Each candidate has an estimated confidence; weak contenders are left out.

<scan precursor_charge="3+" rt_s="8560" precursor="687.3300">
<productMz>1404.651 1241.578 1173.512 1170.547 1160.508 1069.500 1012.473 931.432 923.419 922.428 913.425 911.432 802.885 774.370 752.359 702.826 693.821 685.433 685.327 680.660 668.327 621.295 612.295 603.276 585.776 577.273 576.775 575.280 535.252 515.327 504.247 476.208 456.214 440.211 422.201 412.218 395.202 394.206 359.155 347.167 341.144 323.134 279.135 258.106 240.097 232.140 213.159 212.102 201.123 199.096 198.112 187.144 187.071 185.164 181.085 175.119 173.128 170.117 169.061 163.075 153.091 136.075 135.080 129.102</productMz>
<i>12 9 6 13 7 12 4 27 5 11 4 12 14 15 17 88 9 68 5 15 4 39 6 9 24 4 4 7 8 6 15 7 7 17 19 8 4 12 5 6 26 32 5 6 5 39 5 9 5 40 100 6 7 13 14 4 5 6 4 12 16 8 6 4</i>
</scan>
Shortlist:
  [Acetyl]-REGATVYATGTHAQVEDGR [0.99]
Modifications: acetylation on the N-terminus
Calculated monoisotopic mass: 2058.9719 Da
Mass error: -1.8 ppm
Share of listed intensity explained: 48%
Residues whose order the peaks leave open: E2-A4, A13-Q14
Ion assignments: y13^2 at 702.83, y2 at 232.14, y12^2 at 621.30, y18^2 at 931.43, y11^2 at 585.78, y14^2 at 752.36, y7 at 774.37, y15^2 at 802.89, y11 at 1170.55, y8 at 911.43, y10 at 1069.50, y13 at 1404.65, y18-18^2 at 922.43, y13-18^2 at 693.82, y12 at 1241.58, y10^2 at 535.25, imm. Y at 136.08, y5 at 575.28, y4 at 476.21, internal-EG at 187.07, b4 at 456.21, y3 at 347.17, y12-18^2 at 612.30, internal-EGA at 258.11, internal-TV-28 at 173.13, internal-TV at 201.12, b5^2 at 279.14, internal-EGA-18 at 240.10, internal-EGAT at 359.16, y6-18 at 685.33, internal-EG-18 at 169.06, y9 at 1012.47, y1 at 175.12, y11-18^2 13C at 577.27, y11-18^2 at 576.78

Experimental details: Biological source: Homo sapiens. Sample conditions: extract: multidrug inhibitor bead kinase enrichment; method: 2 m monolithic silica-C18 column, Q Exactive. Fragmentation technique: HCD.